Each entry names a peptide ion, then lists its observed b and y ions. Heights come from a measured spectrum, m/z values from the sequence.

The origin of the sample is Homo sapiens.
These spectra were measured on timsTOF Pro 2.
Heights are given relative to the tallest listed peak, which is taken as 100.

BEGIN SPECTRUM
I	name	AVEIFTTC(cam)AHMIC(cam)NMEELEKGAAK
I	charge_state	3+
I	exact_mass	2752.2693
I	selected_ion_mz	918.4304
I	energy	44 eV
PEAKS
300.1554 = 83 <b3>
346.2085 = 51 <y4>
413.2395 = 43 <b4>
560.3079 = 98 <b5>
603.3461 = 38 <y6>
661.3555 = 37 <b6>
690.3183 = 49 <y12^2>
716.4301 = 47 <y7>
996.4439 = 42 <y17^2>
1046.9678 = 54 <y18^2>
1097.4916 = 45 <y19^2>
1171.0258 = 44 <y20^2>
1227.5679 = 65 <y21^2>
1261.5704 = 19 <b11>
1292.0891 = 100 <y22^2>
END SPECTRUM

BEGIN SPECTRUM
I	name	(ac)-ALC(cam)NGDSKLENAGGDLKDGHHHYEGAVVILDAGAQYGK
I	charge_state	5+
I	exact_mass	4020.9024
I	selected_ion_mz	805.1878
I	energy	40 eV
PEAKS
367.1976 = 31 <y3>
405.1931 = 95 <y8^2>
461.7351 = 55 <y9^2>
495.2562 = 54 <y4>
558.2341 = 54 <b5>
566.2933 = 57 <y5>
567.8113 = 68 <y11^2>
622.7824 = 34 <b11^2>
623.3148 = 71 <y6>
658.3010 = 34 <b12^2>
673.2610 = 33 <b6>
694.3519 = 100 <y7>
809.3788 = 72 <y8>
888.3880 = 64 <b8>
922.4629 = 42 <y9>
1001.4720 = 19 <b9>
1035.5470 = 19 <y10>
1119.0403 = 53 <y21^2>
1130.5146 = 33 <b10>
1244.5576 = 31 <b11>
1494.1887 = 33 <b28^2>
END SPECTRUM

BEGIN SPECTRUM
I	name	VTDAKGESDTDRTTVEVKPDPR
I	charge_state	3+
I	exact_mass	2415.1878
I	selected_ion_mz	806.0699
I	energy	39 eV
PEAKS
175.1190 = 85 <y1>
272.1717 = 76 <y2>
387.1874 = 72 <b4>
515.2824 = 68 <b5>
612.3464 = 64 <y5>
701.3464 = 51 <b7>
951.4636 = 59 <y17^2>
1015.5111 = 100 <y18^2>
1073.0189 = 52 <b20^2>
END SPECTRUM

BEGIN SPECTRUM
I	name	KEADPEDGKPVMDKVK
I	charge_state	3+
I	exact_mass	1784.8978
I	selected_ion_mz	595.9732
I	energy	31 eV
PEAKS
329.1819 = 45 <b3>
408.7360 = 64 <y7^2>
444.2089 = 75 <b4>
558.8077 = 100 <y10^2>
583.7880 = 74 <b11^2>
620.3436 = 22 <y5>
670.3043 = 58 <b6>
671.8554 = 46 <y12^2>
719.4120 = 54 <y6>
764.8875 = 75 <y14^2>
785.3312 = 57 <b7>
816.4648 = 51 <y7>
820.4034 = 99 <b15^2>
829.4087 = 72 <y15^2>
842.3527 = 47 <b8>
944.5598 = 51 <y8>
970.4476 = 45 <b9>
1001.5812 = 64 <y9>
1342.7035 = 13 <y12>
END SPECTRUM

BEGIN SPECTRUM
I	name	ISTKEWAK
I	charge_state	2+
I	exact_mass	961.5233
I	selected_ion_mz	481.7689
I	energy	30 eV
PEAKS
404.2292 = 39 <y3>
430.2660 = 100 <b4>
533.2719 = 61 <y4>
559.3086 = 32 <b5>
661.3668 = 33 <y5>
745.3879 = 13 <b6>
762.4145 = 81 <y6>
816.4250 = 31 <b7>
849.4465 = 86 <y7>
END SPECTRUM

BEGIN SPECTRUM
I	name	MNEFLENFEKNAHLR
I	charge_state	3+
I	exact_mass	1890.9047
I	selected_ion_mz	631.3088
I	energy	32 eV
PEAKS
375.1333 = 65 <b3>
496.2990 = 36 <y4>
564.7991 = 100 <y9^2>
610.3420 = 53 <y5>
629.3204 = 82 <y10^2>
685.8624 = 62 <y11^2>
759.3966 = 72 <y12^2>
823.9179 = 78 <y13^2>
867.4796 = 19 <y7>
880.9394 = 89 <y14^2>
1014.5479 = 70 <y8>
END SPECTRUM